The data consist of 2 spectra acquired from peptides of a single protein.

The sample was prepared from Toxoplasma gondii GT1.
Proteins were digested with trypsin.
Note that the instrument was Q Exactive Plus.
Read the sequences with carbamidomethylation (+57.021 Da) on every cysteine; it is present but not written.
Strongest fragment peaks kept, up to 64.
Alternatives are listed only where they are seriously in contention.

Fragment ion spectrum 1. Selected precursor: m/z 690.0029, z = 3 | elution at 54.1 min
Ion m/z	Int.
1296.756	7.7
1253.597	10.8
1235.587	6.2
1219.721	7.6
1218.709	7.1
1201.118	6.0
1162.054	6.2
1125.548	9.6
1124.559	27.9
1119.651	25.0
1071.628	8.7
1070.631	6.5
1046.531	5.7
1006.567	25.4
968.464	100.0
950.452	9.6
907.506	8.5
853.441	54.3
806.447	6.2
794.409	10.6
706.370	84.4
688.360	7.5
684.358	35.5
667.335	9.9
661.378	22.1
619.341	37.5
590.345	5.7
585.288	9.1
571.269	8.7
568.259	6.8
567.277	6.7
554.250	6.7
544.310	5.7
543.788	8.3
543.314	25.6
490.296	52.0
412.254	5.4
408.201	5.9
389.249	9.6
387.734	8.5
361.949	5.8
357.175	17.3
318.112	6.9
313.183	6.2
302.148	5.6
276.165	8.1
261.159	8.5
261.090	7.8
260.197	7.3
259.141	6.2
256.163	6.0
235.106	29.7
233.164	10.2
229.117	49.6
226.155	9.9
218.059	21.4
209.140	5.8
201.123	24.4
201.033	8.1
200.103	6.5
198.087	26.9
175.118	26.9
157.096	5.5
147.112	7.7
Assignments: 968.464 [y8], 706.370 [y6], 853.441 [y7], 490.296 [y4], 229.117 [b2], 619.341 [y5], 684.358 [b6], 235.106 [FS internal], 1124.559 [y10], 175.118 [y1], 201.123 [a2], 357.175 [ENL internal], 1253.597 [y11], 950.452 [y8-H2O], 389.249 [y3], 571.269 [b5], 276.165 [y2], 261.090 [ME internal], 688.360 [y6-H2O], 318.112 [MEG internal], 1235.587 [y11-H2O], 259.141 [y2-NH3], 157.096 [GV internal]
Best hit: VEVENLMEGVDFSETLTR
Chance of being right: 99%
Likely also present: GCATFLAQVIVLNHPGEIK, 3+, precursor 689.71. Ions: 147.112 [y1], 218.059 [b2], 260.197 [y2], 543.314 [y5], 794.409 [y7], 1006.567 [y9], 1119.651 [y10], 1218.709 [y11]

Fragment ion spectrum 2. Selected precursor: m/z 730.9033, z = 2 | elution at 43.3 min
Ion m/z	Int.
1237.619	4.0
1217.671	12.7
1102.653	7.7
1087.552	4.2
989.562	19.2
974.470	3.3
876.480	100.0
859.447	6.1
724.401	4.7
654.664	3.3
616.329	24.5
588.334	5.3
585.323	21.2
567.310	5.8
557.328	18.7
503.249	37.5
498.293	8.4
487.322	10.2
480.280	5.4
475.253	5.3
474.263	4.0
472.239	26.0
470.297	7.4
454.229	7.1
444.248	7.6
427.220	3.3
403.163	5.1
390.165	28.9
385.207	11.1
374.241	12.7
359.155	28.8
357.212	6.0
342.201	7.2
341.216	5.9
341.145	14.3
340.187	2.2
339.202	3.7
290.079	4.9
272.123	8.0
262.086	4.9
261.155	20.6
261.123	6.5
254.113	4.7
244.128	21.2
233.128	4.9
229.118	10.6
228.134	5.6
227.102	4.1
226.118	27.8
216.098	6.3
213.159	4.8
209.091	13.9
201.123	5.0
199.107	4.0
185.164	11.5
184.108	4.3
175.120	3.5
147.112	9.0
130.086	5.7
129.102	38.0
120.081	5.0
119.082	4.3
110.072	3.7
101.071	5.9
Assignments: 876.480 [y7], 129.102 [y1-H2O], 503.249 [LPYE internal], 390.165 [PYE internal], 359.155 [b3], 226.118 [b2-H2O], 472.239 [b4], 616.329 [PYEII internal], 244.128 [b2], 585.323 [b5], 261.155 [y2], 989.562 [y8], 557.328 [a5], 341.145 [b3-H2O], 1217.671 [y10], 374.241 [y3], 229.118 [DL internal], 487.322 [y4], 147.112 [y1], 1102.653 [y9], 470.297 [y4-NH3], 342.201 [DLL internal], 454.229 [b4-H2O], 261.123 [PY internal], 859.447 [y7-NH3], 357.212 [y3-NH3], 341.216 [IIN internal], 567.310 [b5-H2O], 130.086 [y1-NH3], 228.134 [IN internal], 201.123 [DL-CO internal], 233.128 [PY-CO internal], 227.102 [b2-NH3]
Best hit: DKDLLPYEIINK
Chance of being right: 99%

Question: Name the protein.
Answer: Chaperonin protein BiP (TGGT1_311720, A0A125YJG4).

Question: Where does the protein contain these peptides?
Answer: DKDLLPYEIINK (121-132), VEVENLMEGVDFSETLTR (315-332).

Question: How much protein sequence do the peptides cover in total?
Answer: Coverage = 30/668 residues = 4%.